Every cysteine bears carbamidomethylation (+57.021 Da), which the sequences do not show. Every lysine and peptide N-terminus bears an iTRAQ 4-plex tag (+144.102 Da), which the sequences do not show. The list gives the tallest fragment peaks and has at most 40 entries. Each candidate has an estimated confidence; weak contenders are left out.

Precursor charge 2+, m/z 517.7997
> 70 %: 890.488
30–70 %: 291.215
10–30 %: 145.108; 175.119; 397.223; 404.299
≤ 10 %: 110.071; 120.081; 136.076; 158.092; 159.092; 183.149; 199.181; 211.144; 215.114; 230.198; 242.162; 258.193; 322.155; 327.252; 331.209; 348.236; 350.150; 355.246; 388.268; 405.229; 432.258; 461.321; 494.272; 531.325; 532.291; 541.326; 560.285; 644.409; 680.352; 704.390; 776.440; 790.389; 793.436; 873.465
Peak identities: y1 +R 175.119, y3 +VG 331.209, y4 +Y 494.272, y5 +W 680.352, y6 +I 793.436, y6++ 397.223, b1 +P 242.162, b2 +I 355.246, b3 +W 541.326, b4 +Y 704.390, y1-NH3 158.092, y2-NH3 215.114, a2 327.252, Y immonium 136.076, W immonium 159.092, cleaved tag 145.108
Possible sequences:
* PIWYVGR (confidence 98%)
Monoisotopic mass: 1033.5831 Da
Explained intensity: 28%
From protein: 2-oxoglutarate dehydrogenase-like, mitochondrial (Ogdhl, E9Q7L0)
Precursor neutral mass: 1033.585 Da
Residues the ladder does not order: V5-G6

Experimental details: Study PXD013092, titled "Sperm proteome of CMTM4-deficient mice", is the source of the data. Sampled organism(s): Mus musculus. Conditions of this sample: material: sperm; itraq mix: Cmtm4 knockout and wild type. Peptides were produced with trypsin as the protease. Recorded on Q Exactive.